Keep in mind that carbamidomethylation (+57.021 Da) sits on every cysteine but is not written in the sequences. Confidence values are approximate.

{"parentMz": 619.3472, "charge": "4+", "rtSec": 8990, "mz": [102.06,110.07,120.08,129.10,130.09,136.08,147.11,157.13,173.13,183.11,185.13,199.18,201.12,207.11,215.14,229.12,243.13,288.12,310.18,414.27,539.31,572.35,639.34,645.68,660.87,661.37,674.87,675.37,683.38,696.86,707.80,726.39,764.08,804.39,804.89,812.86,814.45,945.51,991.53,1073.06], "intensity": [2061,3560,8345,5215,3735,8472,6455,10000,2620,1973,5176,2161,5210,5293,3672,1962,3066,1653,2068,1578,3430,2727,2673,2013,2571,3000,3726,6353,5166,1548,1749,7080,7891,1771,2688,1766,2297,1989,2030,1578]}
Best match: ALIEILATRTN(+0.98)AEIRAINEAYK 0.90
Chemical formula: C109H184N30O35 | Calculated mass: 2473.3540 Da | Error: +2.3 ppm | Cleavages seen: 9 of 21 | Source protein: Annexin A6 (ANXA6, P08133) | Residues: 457-478 | Organism: Homo sapiens | Measured neutral mass: 2473.360 Da | Order taken from the database: A1-L2, L6-T10, A12-E13, I14-A20
Fragment annotation:
  147.11 y1
  310.18 y2
  539.31 y9 2+
  639.34 y11 2+
  696.86 y12 2+
  645.68 y17 3+
  683.38 y18 3+
  726.39 y19 3+
  764.08 y20 3+
  185.13 b2
  129.10 y1-H2O
  130.09 y1-NH3
  157.13 a2
  215.14 internal IE-CO
  243.13 internal IE
  288.12 internal TN(+0.98)A
  102.06 immonium E
  136.08 immonium Y

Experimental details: The sample was sourced from Homo sapiens. Recorded for this sample: method: Q Exactive, LC-MS/MS. Proteins were subjected to digestion with trypsin. Fragmentation technique: HCD.